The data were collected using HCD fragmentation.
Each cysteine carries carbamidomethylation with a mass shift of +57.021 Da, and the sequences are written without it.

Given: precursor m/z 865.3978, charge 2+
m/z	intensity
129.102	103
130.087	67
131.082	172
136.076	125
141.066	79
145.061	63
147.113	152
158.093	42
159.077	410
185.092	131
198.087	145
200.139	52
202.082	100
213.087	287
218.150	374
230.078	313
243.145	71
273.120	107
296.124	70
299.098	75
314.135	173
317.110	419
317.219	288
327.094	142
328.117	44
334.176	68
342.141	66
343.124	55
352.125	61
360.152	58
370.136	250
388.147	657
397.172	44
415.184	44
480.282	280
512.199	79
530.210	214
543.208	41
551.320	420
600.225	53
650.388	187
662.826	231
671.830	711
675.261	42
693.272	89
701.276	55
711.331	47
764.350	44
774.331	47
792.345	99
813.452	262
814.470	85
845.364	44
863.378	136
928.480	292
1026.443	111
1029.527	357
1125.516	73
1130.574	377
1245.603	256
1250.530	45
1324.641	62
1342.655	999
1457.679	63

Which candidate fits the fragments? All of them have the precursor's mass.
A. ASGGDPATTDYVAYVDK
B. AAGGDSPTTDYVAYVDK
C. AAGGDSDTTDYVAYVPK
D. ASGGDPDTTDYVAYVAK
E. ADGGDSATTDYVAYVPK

ASGGDPDTTDYVAYVAK, option D. Ion matches (b and y): 8 for A, 1 for B, 2 for C, 20 for D and 2 for E.

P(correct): 0.99
Fragment ions: 129.102 [y1-H2O], 130.087 [y1-NH3], 131.082 [a2], 136.076 [imm(Y)], 141.066 [b2-H2O], 145.061 [internal SG], 147.113 [y1], 159.077 [b2], 185.092 [internal DP-CO], 198.087 [b3-H2O], 200.139 [y2-H2O], 202.082 [internal SGG], 213.087 [internal DP], 218.150 [y2], 230.078 [internal GGD], 273.120 [b4], 296.124 [internal PDT-H2O], 314.135 [internal PDT], 317.110 [internal SGGD], 317.219 [y3], 328.117 [internal DPD], 334.176 [internal YVA], 360.152 [a5], 370.136 [b5-H2O], 388.147 [b5], 415.184 [internal PDTT], 480.282 [y4], 530.210 [internal PDTTD], 551.320 [y5], 600.225 [b7], 650.388 [y6], 662.826 [y12-H2O++], 671.830 [y12++], 693.272 [internal PDTTDY], 701.276 [b8], 813.452 [y7], 928.480 [y8], 1029.527 [y9], 1130.574 [y10], 1245.603 [y11], 1250.530 [b13], 1324.641 [y12-H2O], 1342.655 [y12], 1457.679 [y13]